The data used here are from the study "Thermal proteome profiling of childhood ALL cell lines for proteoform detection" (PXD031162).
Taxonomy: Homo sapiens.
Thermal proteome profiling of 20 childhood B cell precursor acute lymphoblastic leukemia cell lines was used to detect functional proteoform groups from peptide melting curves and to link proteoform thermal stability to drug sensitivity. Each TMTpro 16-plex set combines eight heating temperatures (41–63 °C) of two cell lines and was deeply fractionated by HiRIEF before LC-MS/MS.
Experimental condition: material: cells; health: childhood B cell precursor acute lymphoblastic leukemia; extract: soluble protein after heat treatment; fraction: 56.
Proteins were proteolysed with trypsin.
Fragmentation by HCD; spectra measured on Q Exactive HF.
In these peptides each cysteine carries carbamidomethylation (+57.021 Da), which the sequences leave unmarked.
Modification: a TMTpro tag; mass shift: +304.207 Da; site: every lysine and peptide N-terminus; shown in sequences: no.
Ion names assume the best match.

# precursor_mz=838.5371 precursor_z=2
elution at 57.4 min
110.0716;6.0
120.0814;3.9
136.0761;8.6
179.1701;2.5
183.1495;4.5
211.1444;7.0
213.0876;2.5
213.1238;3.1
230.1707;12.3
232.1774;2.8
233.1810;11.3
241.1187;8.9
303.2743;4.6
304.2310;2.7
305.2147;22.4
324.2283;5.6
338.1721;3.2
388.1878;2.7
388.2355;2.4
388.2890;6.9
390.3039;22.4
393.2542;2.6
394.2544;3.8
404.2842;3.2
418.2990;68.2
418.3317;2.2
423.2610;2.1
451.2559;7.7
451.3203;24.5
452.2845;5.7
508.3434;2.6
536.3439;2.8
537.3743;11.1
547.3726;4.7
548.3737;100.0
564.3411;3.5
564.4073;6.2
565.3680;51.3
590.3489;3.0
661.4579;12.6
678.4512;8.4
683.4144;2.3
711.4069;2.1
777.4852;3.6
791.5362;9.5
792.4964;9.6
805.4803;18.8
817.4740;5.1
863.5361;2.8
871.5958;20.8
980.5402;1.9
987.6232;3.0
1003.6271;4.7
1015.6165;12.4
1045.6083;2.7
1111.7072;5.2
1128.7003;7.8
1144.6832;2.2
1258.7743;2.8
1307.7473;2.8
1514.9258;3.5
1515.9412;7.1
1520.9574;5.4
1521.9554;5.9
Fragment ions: 120.0814 = imm F, 183.1495 = int(PL-CO), 211.1444 = int(PL), 213.1238 = int(PE(+14.02)-CO), 241.1187 = int(PE(+14.02)), 305.2147 = cleaved tag, 324.2283 = int(PLL), 338.1721 = int(PE(+14.02)P), 388.1878 = int(FPE(+14.02)), 390.3039 = a1, 418.2990 = b1, 451.2559 = int(PE(+14.02)PL), 451.3203 = y1, 537.3743 = a2, 548.3737 = y2, 564.3411 = int(PE(+14.02)PLL), 565.3680 = b2, 661.4579 = y3, 777.4852 = a4, 805.4803 = b4, 871.5958 = y5, 987.6232 = a6, 1015.6165 = b6, 1111.7072 = y7, 1128.7003 = b7, 1258.7743 = y8
Proposed peptide: LFPE(+14.02)PLLPK
Conf.: probable, 90%
Formula: C70[13C]14H136N12[15N]4O18
Monoisotopic mass: 1675.0570 Da
Precursor error: +1.6 ppm
Species: Homo sapiens
Order taken from the database: P3-E4, P5-L6